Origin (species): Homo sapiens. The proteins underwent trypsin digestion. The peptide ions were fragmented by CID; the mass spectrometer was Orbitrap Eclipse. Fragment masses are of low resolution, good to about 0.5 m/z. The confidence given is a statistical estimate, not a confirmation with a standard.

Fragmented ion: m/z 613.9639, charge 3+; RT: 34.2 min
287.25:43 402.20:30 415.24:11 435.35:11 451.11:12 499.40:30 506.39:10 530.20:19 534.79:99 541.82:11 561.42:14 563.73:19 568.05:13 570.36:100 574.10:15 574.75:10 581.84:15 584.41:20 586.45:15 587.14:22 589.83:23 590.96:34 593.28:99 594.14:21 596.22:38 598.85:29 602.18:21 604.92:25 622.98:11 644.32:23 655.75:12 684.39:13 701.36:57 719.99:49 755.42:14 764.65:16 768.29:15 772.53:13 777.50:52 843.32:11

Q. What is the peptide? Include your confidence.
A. (+304.21)-SYLSGGAGAAGGGGADPGN
Posterior probability: 99%
Other possibilities: none found

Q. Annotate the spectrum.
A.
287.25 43 y(3)
402.20 30 y(4)
415.24 11 none
435.35 11 none
451.11 12 none
499.40 30 none
506.39 10 none
530.20 19 y(6)
534.79 99 b(9)++
541.82 11 none
561.42 14 b(10)-H2O++
563.73 19 none
568.05 13 none
570.36 100 b(10)++
574.10 15 none
574.75 10 none
581.84 15 none
584.41 20 none
586.45 15 none
587.14 22 y(7)
589.83 23 b(11)-H2O++
590.96 34 none
593.28 99 none
594.14 21 none
596.22 38 none
598.85 29 b(11)++
602.18 21 none
604.92 25 none
622.98 11 none
644.32 23 y(8)
655.75 12 none
684.39 13 b(14)++
701.36 57 y(9)
719.99 49 b(15)++
755.42 14 b(4)
764.65 16 none
768.29 15 none
772.53 13 none
777.50 52 b(16)++
843.32 11 y(11)

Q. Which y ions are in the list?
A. y3, y4, y6, y7, y8, y9 and y11.